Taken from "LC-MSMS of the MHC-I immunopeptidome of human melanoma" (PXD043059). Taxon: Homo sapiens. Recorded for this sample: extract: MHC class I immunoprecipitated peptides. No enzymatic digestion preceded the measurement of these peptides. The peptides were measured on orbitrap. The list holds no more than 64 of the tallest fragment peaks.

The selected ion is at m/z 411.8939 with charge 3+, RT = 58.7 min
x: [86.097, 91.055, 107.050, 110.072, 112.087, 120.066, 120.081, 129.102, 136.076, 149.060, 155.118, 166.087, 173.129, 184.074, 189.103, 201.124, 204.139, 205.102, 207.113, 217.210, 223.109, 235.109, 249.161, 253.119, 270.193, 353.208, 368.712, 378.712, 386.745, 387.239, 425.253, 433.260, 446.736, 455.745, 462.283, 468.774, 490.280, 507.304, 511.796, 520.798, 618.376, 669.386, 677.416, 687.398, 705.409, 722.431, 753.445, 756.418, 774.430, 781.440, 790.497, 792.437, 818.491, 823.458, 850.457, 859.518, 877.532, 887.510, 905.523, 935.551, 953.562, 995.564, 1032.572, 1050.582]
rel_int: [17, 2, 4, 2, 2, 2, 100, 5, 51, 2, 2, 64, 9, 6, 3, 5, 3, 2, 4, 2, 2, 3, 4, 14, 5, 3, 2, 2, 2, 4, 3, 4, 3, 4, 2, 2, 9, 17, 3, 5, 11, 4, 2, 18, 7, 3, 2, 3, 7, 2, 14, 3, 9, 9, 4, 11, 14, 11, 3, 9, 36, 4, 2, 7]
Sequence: RLYGKSLYSF (99%)
Molecular formula: C59H88N14O15
Share of listed intensity explained: 62%
Backbone bonds with an ion: 8 of 9
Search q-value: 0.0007
Organism: Homo sapiens
Precursor neutral mass: 1232.660 Da
Assigned peaks: 86.097 [Imm-L/I]; 112.087 [Imm-R-NH3]; 120.081 [Imm-F]; 136.076 [Imm-Y]; 166.087 [y1]; 173.129 [SL-CO internal]; 201.124 [SL internal]; 235.109 [y2-H2O]; 253.119 [y2]; 270.193 [b2]; 353.208 [b6 2+]; 433.260 [b3]; 462.283 [a4]; 490.280 [b4]; 618.376 [b5]; 677.416 [a6]; 687.398 [b6-H2O]; 705.409 [b6]; 790.497 [a7]; 818.491 [b7]; 1050.582 [b9-H2O]